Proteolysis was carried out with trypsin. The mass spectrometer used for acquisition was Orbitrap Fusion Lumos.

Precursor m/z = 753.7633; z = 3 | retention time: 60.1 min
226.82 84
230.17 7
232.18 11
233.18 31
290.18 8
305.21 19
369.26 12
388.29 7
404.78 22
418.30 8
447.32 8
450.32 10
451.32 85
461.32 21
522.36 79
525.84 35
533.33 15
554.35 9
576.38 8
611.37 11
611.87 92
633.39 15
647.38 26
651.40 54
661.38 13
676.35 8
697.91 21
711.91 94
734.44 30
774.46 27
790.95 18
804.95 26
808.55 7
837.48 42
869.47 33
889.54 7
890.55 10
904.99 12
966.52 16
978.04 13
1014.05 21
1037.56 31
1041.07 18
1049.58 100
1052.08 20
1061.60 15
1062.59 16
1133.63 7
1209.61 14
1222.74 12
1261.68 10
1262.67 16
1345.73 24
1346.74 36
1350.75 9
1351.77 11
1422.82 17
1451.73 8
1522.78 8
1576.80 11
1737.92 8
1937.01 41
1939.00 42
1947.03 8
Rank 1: (+304.21)-K(+304.21)ALEGDAEWEAK(+304.21) 0.99
Monoisotopic mass: 2258.2728 Da | Error: -2.1 ppm | Intensity explained: 51% | Bonds covered: 11 of 11 | Neutral mass: 2258.268 Da | Termini: one end was not made by the enzyme | Order not fixed by the main ion series: none
Assigned peaks:
451.32 y1 +K(+304.21)
522.36 y2 +A
651.40 y3 +E
837.48 y4 +W
966.52 y5 +E
1037.56 y6 +A
1209.61 y8 +GD
1451.73 y10 +LE
1522.78 y11 +A
369.26 b1^2 +(+304.21)-K(+304.21)
808.55 b2 +A
404.78 b2^2
461.32 b3^2 +L
525.84 b4^2 +E
554.35 b5^2 +G
1222.74 b6 +D
611.87 b6^2
647.38 b7^2 +A
1422.82 b8 +E
711.91 b8^2
804.95 b9^2 +W
1737.92 b10 +E
869.47 b10^2
904.99 b11^2 +A
633.39 y3-H2O
305.21 whole tag